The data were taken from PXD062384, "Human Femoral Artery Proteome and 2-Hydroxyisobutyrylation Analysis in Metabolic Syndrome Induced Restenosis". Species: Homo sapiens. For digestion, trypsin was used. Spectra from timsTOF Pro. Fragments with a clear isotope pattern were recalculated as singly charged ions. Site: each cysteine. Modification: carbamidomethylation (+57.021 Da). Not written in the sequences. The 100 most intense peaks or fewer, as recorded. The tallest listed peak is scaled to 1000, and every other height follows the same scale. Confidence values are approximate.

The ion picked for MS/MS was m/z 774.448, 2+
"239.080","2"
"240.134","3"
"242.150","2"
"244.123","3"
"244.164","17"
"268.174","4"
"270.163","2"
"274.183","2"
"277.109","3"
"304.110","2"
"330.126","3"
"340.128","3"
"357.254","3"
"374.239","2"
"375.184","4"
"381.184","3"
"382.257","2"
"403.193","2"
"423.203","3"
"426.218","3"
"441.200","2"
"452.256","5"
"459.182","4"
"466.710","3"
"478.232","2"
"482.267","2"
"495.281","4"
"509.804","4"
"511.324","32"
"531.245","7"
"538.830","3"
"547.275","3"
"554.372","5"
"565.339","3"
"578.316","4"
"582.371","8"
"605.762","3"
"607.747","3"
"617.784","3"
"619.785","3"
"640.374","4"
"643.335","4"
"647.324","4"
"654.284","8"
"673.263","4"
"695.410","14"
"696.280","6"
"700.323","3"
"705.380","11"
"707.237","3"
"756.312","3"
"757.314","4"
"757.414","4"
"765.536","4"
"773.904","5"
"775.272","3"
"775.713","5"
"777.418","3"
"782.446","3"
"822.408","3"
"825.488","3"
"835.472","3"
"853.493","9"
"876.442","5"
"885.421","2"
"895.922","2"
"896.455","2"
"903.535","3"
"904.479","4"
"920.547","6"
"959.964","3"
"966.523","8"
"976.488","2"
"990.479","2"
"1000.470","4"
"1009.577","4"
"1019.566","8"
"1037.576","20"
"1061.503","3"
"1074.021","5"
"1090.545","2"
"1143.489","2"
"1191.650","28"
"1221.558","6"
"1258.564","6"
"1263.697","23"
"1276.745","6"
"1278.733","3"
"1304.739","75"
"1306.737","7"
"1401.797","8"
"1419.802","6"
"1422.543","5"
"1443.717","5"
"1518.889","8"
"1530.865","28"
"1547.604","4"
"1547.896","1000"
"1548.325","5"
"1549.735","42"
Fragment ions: [(244.164, "y2"), (357.254, "y3"), (511.324, "y5"), (695.410, "y7"), (782.446, "y8"), (966.523, "y10"), (1263.697, "y13"), (1419.802, "y14"), (382.257, "b3"), (582.371, "b5"), (853.493, "b8"), (1037.576, "b10"), (1191.650, "b12"), (1304.739, "b13"), (1401.797, "b14"), (1019.566, "b10-H2O"), (1009.577, "a10"), (1276.745, "a13"), (1547.896, "precursor")]
Best match: KRPSLPSSPSPGLPK, good
Modified residues: none | Formula: C69H118N20O20 | Explained intensity: 78% | Backbone bonds with an ion: 10 of 14 | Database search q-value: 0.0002 | Source protein: Transforming growth factor beta-1-induced transcript 1 protein (TGFB1I1, O43294) | Protein's organism: Homo sapiens | Precursor neutral mass: 1546.881 Da